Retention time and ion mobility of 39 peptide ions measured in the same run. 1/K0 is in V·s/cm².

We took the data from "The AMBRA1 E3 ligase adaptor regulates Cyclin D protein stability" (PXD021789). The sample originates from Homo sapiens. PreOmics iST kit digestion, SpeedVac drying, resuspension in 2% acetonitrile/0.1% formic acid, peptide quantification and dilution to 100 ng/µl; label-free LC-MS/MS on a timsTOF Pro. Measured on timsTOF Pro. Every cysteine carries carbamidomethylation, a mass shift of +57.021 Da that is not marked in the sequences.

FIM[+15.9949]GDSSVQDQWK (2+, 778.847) RT 16.0 min; 1/K0 = 1.028
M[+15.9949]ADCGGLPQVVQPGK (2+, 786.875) RT 15.5 min; 1/K0 = 1.022
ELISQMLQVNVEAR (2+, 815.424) RT 24.3 min; 1/K0 = 1.080
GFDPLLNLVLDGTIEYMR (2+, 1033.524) RT 42.8 min; 1/K0 = 1.208
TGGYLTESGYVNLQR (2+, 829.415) RT 18.9 min; 1/K0 = 1.074
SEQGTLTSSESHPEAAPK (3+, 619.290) RT 7.2 min; 1/K0 = 0.922
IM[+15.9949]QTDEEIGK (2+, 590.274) RT 5.7 min; 1/K0 = 0.895
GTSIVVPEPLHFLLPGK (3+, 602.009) RT 32.0 min; 1/K0 = 0.866
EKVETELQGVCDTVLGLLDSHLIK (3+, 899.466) RT 38.5 min; 1/K0 = 1.132
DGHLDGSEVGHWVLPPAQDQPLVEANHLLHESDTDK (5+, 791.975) RT 27.7 min; 1/K0 = 1.036
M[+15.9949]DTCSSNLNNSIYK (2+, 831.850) RT 11.0 min; 1/K0 = 1.046
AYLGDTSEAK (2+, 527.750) RT 6.0 min; 1/K0 = 0.873
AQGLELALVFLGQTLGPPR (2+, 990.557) RT 41.6 min; 1/K0 = 1.182
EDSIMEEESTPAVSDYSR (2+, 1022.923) RT 17.3 min; 1/K0 = 1.150
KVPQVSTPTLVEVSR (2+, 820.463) RT 18.0 min; 1/K0 = 1.084
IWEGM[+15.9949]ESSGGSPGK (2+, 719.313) RT 8.2 min; 1/K0 = 0.958
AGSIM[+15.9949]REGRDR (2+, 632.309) RT 19.1 min; 1/K0 = 0.990
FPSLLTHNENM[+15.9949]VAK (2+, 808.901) RT 16.8 min; 1/K0 = 1.090
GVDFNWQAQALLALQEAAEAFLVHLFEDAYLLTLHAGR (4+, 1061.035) RT 47.2 min; 1/K0 = 1.231
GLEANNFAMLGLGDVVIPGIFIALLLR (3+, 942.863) RT 47.2 min; 1/K0 = 1.175
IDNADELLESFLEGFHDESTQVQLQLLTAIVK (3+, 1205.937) RT 47.0 min; 1/K0 = 1.189
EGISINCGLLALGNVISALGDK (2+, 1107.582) RT 42.2 min; 1/K0 = 1.253
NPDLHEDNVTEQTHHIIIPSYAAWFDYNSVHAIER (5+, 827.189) RT 27.4 min; 1/K0 = 1.076
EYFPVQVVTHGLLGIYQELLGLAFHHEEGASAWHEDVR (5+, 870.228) RT 46.9 min; 1/K0 = 1.058
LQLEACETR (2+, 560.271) RT 10.4 min; 1/K0 = 0.891
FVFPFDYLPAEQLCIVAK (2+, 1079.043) RT 38.6 min; 1/K0 = 1.251
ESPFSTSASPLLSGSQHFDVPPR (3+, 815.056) RT 24.7 min; 1/K0 = 0.963
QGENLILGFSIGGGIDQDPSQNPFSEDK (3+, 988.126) RT 32.8 min; 1/K0 = 1.035
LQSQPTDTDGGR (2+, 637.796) RT 0.2 min; 1/K0 = 0.919
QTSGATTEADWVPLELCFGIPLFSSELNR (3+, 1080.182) RT 41.9 min; 1/K0 = 1.085
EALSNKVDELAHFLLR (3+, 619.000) RT 30.9 min; 1/K0 = 0.906
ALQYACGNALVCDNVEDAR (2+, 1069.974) RT 19.0 min; 1/K0 = 1.224
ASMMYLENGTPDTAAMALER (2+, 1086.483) RT 24.3 min; 1/K0 = 1.237
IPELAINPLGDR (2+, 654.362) RT 24.3 min; 1/K0 = 0.957
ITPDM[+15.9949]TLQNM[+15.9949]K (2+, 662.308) RT 8.9 min; 1/K0 = 0.955
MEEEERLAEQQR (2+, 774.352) RT 7.7 min; 1/K0 = 1.021
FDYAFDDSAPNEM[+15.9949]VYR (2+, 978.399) RT 20.7 min; 1/K0 = 1.149
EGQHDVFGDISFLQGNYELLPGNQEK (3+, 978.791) RT 31.2 min; 1/K0 = 1.030
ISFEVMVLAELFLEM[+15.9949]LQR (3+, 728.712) RT 47.1 min; 1/K0 = 1.002